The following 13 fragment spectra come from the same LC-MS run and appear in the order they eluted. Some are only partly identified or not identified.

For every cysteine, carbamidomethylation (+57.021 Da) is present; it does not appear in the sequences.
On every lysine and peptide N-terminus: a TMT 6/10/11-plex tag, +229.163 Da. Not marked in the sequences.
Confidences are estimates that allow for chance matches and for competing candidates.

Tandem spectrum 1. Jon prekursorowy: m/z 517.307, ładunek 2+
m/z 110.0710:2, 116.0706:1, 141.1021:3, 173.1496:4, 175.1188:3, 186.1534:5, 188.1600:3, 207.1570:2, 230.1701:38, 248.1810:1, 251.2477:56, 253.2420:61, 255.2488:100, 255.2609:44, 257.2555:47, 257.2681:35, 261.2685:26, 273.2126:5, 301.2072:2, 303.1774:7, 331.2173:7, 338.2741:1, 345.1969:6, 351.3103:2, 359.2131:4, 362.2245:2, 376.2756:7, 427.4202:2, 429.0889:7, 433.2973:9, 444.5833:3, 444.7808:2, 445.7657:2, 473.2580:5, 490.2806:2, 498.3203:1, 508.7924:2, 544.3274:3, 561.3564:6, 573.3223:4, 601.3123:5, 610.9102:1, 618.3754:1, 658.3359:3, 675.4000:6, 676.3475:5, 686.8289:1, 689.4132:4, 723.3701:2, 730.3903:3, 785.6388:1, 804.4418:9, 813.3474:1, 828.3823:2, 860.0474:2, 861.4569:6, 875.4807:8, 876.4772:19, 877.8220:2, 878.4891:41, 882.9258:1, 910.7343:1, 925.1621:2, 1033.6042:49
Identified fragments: 1033.6042 -> prec, 230.1701 -> cleaved tag, 433.2973 -> y2, 376.2756 -> y1, 561.3564 -> y4, 345.1969 -> b1, 473.2580 -> b3, 601.3123 -> b5, 573.3223 -> a5, 689.4132 -> y6, 544.3274 -> y4-NH3, 658.3359 -> b6, 508.7924 -> prec-NH3++
Best hit: DGAAGGK (30%); or another sequence or form (70%)

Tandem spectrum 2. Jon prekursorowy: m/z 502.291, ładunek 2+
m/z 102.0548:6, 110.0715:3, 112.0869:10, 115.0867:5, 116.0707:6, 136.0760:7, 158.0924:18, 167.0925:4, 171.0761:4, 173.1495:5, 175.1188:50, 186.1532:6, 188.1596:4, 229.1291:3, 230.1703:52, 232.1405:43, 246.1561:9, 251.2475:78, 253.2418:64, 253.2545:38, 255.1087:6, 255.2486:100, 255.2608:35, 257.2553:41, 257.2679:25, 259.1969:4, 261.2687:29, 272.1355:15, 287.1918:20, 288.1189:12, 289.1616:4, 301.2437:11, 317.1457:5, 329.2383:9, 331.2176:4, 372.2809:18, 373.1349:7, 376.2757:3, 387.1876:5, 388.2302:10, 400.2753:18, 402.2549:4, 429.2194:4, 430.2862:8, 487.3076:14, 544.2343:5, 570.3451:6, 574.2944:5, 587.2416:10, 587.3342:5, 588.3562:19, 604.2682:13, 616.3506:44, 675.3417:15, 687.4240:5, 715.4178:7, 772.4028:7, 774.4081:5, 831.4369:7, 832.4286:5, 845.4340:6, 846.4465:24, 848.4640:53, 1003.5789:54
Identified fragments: 1003.5789 -> prec, 230.1703 -> cleaved tag, 175.1188 -> y1, 616.3506 -> b4, 588.3562 -> a4, 158.0924 -> y1-NH3, 272.1355 -> y2-NH3, 675.3417 -> y6, 487.3076 -> b3, 301.2437 -> a1, 112.0869 -> Imm-R-NH3, 388.2302 -> y3, 329.2383 -> b1, 430.2862 -> b2, 715.4178 -> b5, 102.0548 -> Imm-E, 574.2944 -> y5, 687.4240 -> a5, 289.1616 -> y2
Best hit: VTGEVNR (80%); or another sequence or form (20%)

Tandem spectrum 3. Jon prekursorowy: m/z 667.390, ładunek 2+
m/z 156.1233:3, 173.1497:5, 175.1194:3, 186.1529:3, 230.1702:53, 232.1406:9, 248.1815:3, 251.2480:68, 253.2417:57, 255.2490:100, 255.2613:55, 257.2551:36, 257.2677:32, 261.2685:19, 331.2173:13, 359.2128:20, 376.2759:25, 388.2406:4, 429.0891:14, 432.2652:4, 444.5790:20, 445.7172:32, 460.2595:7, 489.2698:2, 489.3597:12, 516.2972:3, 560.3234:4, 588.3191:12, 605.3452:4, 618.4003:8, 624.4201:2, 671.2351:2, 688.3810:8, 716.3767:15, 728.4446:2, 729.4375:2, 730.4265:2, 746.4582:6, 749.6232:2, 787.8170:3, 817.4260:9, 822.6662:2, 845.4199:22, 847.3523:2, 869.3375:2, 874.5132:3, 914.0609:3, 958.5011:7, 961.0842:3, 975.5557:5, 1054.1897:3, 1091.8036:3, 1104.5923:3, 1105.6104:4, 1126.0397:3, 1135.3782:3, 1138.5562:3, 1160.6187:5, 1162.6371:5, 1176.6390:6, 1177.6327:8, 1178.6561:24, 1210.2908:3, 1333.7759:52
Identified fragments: 230.1702 -> cleaved tag, 1333.7759 -> prec, 376.2759 -> y1, 845.4199 -> b5, 359.2128 -> b1, 716.3767 -> b4, 331.2173 -> a1, 489.3597 -> y2, 588.3191 -> b3, 817.4260 -> a5, 688.3810 -> a4, 618.4003 -> y3, 460.2595 -> b2, 958.5011 -> b6, 746.4582 -> y4, 975.5557 -> y6, 432.2652 -> a2, 560.3234 -> a3, 874.5132 -> y5, 729.4375 -> y4-NH3, 728.4446 -> y4-H2O
Best hit: ETQQEIK (95%)

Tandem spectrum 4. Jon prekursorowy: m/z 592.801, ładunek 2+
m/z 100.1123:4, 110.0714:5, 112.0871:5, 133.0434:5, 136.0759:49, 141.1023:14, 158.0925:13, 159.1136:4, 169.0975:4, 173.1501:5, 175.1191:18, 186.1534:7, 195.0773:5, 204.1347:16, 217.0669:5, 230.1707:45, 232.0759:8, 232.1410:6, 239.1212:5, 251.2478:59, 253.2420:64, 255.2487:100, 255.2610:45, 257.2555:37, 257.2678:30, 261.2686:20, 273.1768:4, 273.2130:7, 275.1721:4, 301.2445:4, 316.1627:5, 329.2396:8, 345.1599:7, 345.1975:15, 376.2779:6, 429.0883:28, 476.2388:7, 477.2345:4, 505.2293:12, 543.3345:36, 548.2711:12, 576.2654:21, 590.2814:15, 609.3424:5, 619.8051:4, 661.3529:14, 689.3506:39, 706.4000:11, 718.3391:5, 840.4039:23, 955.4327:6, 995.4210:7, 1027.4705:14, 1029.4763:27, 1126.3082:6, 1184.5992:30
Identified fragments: 136.0759 -> Imm-Y, 230.1707 -> cleaved tag, 689.3506 -> b4, 1184.5992 -> prec, 840.4039 -> y7, 576.2654 -> b3, 175.1191 -> y1, 345.1975 -> b1, 661.3529 -> a4, 158.0925 -> y1-NH3, 505.2293 -> b2, 548.2711 -> a3, 345.1599 -> CAL internal, 232.1410 -> y2, 133.0434 -> Imm-C(cam), 112.0871 -> Imm-R-NH3, 316.1627 -> y3-NH3, 609.3424 -> y5, 477.2345 -> a2
Best hit: DCALYTGR (85%); or another sequence or form (15%)

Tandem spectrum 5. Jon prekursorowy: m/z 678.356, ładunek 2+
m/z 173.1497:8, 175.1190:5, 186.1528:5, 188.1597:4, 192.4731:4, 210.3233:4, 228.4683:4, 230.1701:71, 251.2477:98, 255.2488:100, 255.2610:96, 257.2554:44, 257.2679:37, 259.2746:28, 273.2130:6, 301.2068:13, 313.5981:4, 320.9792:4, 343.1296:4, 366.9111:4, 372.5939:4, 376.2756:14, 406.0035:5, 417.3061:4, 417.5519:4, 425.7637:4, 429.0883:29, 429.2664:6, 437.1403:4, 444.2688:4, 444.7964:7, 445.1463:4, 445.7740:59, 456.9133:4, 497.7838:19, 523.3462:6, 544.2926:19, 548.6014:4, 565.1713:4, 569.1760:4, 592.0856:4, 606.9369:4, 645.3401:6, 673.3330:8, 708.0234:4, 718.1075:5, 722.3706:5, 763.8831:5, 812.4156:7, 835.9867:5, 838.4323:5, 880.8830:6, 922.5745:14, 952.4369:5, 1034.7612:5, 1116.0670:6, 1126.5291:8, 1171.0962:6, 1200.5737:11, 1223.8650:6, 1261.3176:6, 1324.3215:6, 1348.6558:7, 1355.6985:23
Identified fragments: 230.1701 -> cleaved tag, 1355.6985 -> prec, 544.2926 -> b3, 376.2756 -> y1, 301.2068 -> b1, 673.3330 -> b4, 812.4156 -> y4, 273.2130 -> a1, 645.3401 -> a4, 523.3462 -> y2, 429.2664 -> b2
Best hit: AQDECFK (70%); or another sequence or form (30%)

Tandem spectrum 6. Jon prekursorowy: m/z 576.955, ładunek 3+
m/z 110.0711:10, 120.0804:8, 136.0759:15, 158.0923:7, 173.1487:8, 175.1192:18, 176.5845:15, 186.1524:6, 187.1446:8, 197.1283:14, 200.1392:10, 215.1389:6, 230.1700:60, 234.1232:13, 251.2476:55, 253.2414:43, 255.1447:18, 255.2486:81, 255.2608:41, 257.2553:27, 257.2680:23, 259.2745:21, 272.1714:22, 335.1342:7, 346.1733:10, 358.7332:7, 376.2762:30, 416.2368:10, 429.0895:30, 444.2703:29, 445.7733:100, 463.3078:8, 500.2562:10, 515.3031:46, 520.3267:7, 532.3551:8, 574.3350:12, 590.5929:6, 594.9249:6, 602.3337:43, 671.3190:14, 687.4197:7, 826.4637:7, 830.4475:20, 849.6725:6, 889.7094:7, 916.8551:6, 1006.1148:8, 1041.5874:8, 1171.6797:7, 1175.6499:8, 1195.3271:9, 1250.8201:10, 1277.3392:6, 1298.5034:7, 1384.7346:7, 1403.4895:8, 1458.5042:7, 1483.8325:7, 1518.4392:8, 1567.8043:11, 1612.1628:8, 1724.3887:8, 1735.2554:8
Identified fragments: 230.1700 -> cleaved tag, 515.3031 -> b3, 602.3337 -> b4, 272.1714 -> y2, 830.4475 -> b6, 255.1447 -> y2-NH3, 175.1192 -> y1, 671.3190 -> y6, 574.3350 -> a4, 500.2562 -> y4, 158.0923 -> y1-NH3
Best hit: IGDSLDNNGNNNPR (98%)

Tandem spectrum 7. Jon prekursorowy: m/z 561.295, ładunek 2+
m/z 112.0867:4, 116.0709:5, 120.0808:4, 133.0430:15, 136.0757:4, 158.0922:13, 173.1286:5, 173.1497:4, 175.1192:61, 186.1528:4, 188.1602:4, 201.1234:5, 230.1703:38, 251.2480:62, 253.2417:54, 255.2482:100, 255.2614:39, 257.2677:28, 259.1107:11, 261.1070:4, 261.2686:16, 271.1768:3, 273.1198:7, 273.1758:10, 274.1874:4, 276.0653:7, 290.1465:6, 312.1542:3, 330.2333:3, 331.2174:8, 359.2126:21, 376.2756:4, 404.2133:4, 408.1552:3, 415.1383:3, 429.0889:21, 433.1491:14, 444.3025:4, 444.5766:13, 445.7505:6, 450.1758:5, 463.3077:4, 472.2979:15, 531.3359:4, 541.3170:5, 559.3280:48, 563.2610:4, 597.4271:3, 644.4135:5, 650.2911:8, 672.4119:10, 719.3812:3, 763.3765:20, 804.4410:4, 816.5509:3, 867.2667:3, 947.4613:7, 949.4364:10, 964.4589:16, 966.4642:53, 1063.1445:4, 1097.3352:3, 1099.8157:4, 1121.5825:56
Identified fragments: 175.1192 -> y1, 1121.5825 -> prec, 559.3280 -> b3, 230.1703 -> cleaved tag, 359.2126 -> b1, 763.3765 -> y6, 472.2979 -> b2, 133.0430 -> Imm-C(cam), 433.1491 -> y3-NH3, 158.0922 -> y1-NH3, 672.4119 -> b4, 331.2174 -> a1, 650.2911 -> y5, 273.1198 -> y2-NH3, 947.4613 -> b6, 290.1465 -> y2, 450.1758 -> y3, 644.4135 -> a4, 541.3170 -> b3-H2O, 112.0867 -> Imm-R-NH3, 531.3359 -> a3, 563.2610 -> y4, 444.3025 -> a2
Best hit: ELSLCDR (90%)

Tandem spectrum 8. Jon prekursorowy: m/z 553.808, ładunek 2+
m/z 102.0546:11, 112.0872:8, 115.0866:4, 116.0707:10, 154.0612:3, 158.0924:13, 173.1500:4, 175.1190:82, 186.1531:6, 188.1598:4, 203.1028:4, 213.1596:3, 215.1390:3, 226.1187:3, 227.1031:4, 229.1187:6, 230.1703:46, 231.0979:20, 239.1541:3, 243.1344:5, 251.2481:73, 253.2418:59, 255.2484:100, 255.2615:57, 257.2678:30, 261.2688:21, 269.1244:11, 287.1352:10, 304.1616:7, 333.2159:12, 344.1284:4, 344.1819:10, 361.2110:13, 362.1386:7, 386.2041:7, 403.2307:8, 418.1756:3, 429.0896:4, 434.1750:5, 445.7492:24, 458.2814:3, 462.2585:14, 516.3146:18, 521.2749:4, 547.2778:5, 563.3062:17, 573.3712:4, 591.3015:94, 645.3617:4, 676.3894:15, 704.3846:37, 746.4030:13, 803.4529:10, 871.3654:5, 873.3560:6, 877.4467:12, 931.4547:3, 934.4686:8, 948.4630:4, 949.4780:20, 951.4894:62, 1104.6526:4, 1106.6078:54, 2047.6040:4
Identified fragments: 591.3015 -> b3, 175.1190 -> y1, 1106.6078 -> prec, 230.1703 -> cleaved tag, 704.3846 -> b4, 516.3146 -> y4, 563.3062 -> a3, 676.3894 -> a4, 462.2585 -> b2, 746.4030 -> y6, 361.2110 -> b1, 158.0924 -> y1-NH3, 333.2159 -> a1, 102.0546 -> Imm-E, 803.4529 -> b5, 344.1819 -> TEI internal, 287.1352 -> y2-NH3, 112.0872 -> Imm-R-NH3, 403.2307 -> y3, 304.1616 -> y2, 386.2041 -> y3-NH3, 645.3617 -> y5
Best hit: MTEIVER (95%)

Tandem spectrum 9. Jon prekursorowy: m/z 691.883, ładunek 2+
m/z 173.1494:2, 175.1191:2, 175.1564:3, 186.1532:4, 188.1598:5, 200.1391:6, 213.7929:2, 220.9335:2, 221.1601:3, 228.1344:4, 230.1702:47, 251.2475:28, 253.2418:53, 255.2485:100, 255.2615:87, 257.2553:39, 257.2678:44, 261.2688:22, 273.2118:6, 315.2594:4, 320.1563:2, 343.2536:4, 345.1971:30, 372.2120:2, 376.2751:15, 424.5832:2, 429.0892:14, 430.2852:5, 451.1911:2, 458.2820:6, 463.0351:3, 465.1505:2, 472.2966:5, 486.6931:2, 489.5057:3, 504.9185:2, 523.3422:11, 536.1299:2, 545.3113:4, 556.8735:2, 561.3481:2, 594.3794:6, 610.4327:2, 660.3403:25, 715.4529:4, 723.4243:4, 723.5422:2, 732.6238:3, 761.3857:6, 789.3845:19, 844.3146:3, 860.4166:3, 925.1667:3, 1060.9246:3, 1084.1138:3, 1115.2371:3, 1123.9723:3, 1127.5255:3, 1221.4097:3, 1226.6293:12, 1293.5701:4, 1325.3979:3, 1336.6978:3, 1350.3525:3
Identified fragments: 230.1702 -> cleaved tag, 345.1971 -> b1, 660.3403 -> b4, 789.3845 -> b5, 376.2751 -> y1, 523.3422 -> y2, 594.3794 -> y3, 458.2820 -> b2, 761.3857 -> a5, 430.2852 -> a2, 545.3113 -> b3, 723.4243 -> y4, 860.4166 -> b6
Best hit: DISDEAFK (95%)

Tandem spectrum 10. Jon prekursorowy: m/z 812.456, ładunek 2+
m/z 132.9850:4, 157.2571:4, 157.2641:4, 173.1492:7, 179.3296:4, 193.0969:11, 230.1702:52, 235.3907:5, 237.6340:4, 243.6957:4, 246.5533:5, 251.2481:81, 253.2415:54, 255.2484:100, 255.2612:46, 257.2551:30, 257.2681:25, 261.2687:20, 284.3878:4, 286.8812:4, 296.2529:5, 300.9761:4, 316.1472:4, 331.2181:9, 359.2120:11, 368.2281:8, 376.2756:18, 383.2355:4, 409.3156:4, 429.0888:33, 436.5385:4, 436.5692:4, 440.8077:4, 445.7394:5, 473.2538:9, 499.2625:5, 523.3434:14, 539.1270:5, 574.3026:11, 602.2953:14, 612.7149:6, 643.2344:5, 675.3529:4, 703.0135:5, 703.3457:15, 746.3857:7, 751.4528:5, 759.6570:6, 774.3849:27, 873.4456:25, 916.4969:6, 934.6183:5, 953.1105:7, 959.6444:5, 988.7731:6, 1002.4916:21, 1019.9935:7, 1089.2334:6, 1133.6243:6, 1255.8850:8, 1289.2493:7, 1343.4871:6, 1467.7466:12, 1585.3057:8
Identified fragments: 230.1702 -> cleaved tag, 774.3849 -> b5, 873.4456 -> b6, 1002.4916 -> b7, 376.2756 -> y1, 703.3457 -> b4, 602.2953 -> b3, 523.3434 -> y2, 359.2120 -> b1, 574.3026 -> a3, 331.2181 -> a1, 473.2538 -> b2, 746.3857 -> a5, 1133.6243 -> y8-H2O, 751.4528 -> y4, 675.3529 -> a4
Best hit: ENETAVEVFK (99%)

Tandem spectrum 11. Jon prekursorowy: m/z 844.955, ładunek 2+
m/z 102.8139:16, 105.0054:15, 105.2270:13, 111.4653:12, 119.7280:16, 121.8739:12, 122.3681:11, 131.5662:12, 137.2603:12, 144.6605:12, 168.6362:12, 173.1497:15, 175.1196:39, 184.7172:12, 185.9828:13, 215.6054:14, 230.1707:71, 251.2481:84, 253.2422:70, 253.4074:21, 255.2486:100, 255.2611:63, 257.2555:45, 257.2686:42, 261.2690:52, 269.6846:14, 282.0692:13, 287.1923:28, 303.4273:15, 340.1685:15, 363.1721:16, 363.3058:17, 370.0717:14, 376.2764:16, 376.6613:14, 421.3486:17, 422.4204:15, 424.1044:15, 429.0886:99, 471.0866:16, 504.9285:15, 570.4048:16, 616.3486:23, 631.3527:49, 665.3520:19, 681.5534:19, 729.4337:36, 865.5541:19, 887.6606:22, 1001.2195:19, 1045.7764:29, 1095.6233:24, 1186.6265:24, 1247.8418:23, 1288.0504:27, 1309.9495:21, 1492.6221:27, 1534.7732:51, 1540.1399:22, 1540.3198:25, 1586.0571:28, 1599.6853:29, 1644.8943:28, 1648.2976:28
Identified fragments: 230.1707 -> cleaved tag, 631.3527 -> y5, 175.1196 -> y1, 729.4337 -> b5, 287.1923 -> b1, 1186.6265 -> b9, 616.3486 -> b4
Best hit: GLESIVDDQVTQR (60%); or another sequence or form (40%)

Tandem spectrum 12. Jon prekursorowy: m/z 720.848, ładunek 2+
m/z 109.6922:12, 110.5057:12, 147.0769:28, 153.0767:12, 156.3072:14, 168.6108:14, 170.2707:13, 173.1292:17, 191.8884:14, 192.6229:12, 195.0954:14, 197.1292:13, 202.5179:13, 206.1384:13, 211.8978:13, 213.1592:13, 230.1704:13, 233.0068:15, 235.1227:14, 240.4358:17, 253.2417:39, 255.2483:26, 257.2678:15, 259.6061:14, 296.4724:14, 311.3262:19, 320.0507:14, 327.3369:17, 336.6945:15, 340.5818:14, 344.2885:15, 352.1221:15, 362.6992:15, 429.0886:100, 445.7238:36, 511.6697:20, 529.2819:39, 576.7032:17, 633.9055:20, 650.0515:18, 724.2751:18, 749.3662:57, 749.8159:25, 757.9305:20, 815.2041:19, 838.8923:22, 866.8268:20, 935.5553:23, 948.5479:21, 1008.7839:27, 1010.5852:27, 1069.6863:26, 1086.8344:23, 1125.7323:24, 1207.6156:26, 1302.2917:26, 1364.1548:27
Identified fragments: -
Best hit: no reliable match

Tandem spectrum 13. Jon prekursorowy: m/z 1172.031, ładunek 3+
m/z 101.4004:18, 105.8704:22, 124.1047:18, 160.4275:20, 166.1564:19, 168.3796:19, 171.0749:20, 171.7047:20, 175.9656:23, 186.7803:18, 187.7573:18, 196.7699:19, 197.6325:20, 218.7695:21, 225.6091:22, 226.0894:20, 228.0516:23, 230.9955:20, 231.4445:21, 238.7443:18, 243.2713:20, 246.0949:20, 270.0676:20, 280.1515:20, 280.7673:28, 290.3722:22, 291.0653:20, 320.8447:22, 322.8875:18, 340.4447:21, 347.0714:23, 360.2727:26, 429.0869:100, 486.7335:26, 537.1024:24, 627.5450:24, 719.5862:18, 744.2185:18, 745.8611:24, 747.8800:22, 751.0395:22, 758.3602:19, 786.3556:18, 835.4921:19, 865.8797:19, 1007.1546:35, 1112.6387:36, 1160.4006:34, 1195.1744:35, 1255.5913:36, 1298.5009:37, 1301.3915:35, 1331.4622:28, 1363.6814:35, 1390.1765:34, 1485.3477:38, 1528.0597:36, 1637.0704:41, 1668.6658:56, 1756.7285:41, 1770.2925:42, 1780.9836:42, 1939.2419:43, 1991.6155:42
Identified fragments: -
Best hit: no reliable match

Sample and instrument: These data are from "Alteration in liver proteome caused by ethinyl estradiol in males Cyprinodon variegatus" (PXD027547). Material from Cyprinodon variegatus was analysed. Sample details: run type: fraction series; material: liver; sex: male; TMT mix: 5 ethinyl estradiol 100 ng/L pools and 5 solvent control (DMSO) pools; time: 7 days exposure. Digested with trypsin. The peptides were measured on LTQ Orbitrap Elite.